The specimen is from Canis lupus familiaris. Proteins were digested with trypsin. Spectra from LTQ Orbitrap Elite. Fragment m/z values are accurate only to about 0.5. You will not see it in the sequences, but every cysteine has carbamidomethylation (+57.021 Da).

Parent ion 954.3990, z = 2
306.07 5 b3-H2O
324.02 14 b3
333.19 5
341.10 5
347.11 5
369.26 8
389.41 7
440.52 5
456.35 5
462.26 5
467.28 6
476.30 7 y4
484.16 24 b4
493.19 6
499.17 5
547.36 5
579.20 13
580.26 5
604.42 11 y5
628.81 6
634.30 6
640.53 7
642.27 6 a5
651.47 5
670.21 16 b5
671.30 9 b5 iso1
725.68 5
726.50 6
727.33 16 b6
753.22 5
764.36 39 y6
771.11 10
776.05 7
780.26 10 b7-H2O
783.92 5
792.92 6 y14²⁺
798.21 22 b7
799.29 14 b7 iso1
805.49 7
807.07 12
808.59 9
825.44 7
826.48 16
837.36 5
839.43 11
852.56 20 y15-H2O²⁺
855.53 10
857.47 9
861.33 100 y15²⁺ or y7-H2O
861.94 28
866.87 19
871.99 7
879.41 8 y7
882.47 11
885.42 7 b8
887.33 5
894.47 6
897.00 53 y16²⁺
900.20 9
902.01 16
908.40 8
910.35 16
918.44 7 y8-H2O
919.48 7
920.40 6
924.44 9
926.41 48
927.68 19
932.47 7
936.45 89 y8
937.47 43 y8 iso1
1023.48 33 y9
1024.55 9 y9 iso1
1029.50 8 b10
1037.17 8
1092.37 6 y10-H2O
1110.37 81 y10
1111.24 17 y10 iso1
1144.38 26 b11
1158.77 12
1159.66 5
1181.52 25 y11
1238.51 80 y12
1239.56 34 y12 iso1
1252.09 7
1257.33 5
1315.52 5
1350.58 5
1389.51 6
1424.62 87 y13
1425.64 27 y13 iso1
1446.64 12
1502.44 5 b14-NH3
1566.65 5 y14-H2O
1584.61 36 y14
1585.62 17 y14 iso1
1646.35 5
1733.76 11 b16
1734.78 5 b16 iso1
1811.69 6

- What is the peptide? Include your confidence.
  * DAHCWGASSGDCQSLTR	99%

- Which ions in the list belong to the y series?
  y4, y5, y6, y7, y8, y9, y10, y11, y12, y13, y14 and y16.

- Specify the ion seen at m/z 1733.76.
  m/z 1733.76 is due to b16, that is, the first 16 residues (DAHCWGASSGDCQSLT), charge 1+.